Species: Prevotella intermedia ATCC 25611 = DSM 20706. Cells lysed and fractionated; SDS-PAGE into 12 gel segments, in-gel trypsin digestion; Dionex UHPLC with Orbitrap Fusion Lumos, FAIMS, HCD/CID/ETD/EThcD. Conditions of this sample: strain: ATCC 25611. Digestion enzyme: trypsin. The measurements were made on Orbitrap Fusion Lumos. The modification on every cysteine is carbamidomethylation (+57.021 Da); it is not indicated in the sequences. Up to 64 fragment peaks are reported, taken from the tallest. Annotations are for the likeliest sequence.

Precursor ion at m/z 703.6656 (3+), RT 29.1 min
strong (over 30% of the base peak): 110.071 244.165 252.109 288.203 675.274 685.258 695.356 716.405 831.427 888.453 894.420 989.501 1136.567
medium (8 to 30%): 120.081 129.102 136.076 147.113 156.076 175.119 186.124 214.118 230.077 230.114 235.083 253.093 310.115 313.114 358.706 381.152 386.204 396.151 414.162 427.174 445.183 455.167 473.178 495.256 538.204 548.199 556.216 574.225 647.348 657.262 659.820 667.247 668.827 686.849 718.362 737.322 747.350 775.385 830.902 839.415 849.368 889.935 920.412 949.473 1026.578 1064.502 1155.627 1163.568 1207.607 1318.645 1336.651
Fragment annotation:
immonium F	120.081
y1	175.119
b3	230.077
y2	288.203
b4-H2O	313.114
y6(2+)	358.706
y3-NH3	386.204
b5-H2O	414.162
y9(2+)	495.256
y12-H2O(2+)	659.820
y12(2+)	668.827
y6	716.405
y13(2+)	718.362
y14(2+)	775.385
y15-NH3(2+)	830.902
y7	831.427
y15(2+)	839.415
y8	888.453
y16(2+)	889.935
y9	989.501
y10	1136.567
y11	1207.607
y12-H2O	1318.645
y12	1336.651
Top hit: GDGTTQNVEAFTGN(+0.98)GKQDIR
Probability correct: 99%
Monoisotopic mass: 2107.9770 Da | Error: -1.0 ppm | Share of listed intensity explained: 39% | Observed mass: 2107.975 Da | Order not shown by the fragments: G1-G3, G15-D18